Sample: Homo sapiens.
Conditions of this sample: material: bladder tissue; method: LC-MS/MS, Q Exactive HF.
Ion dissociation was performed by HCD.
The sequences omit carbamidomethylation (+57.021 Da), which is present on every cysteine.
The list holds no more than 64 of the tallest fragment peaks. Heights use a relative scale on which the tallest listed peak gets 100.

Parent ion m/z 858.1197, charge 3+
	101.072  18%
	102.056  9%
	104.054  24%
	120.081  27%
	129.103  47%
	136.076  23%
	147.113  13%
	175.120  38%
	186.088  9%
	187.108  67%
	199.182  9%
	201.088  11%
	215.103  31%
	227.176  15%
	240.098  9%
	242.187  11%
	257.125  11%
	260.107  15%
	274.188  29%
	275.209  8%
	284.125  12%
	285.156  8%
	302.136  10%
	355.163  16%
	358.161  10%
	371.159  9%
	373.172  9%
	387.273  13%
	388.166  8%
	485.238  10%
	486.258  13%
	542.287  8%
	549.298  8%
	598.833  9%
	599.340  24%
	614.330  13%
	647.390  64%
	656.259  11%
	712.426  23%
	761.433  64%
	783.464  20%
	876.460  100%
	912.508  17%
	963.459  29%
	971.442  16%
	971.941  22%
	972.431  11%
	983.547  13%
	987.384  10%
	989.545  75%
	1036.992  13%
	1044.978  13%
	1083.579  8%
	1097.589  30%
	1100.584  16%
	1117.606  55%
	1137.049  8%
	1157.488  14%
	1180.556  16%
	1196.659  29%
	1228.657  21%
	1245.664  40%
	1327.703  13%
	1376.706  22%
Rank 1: LKDELLAEANVMQQLDNPYIVR
Conf.: 99%
Also possible: none
Modified residues: none | Formula: C113H186N30O36S | Cleavages seen: 18 of 21 | Organism: Homo sapiens | Order not shown by the fragments: L1-K2, D3-E4, P18-Y19
Peaks accounted for: 101.07 -> Q immonium; 102.06 -> E immonium; 104.05 -> M immonium; 136.08 -> Y immonium; 175.12 -> y1; 186.09 -> int. AN; 199.18 -> int. LL-CO; 201.09 -> int. AE; 227.18 -> int. LL; 242.19 -> b2; 257.13 -> int. QQ; 260.11 -> int. MQ; 274.19 -> y2; 285.16 -> int. ANV; 355.16 -> int. KDE-H2O; 358.16 -> int. DEL; 373.17 -> int. KDE; 387.27 -> y3; 388.17 -> int. MQQ; 485.24 -> int. QQLD; 486.26 -> b4; 549.30 -> b10^2; 598.83 -> b11^2; 599.34 -> b5; 614.33 -> y10-H2O^2; 647.39 -> y5; 712.43 -> b6; 761.43 -> y6; 783.46 -> b7; 876.46 -> y7; 912.51 -> b8; 983.55 -> b9; 989.55 -> y8; 1097.59 -> b10; 1100.58 -> y9-NH3; 1117.61 -> y9; 1196.66 -> b11; 1245.66 -> y10; 1327.70 -> b12; 1376.71 -> y11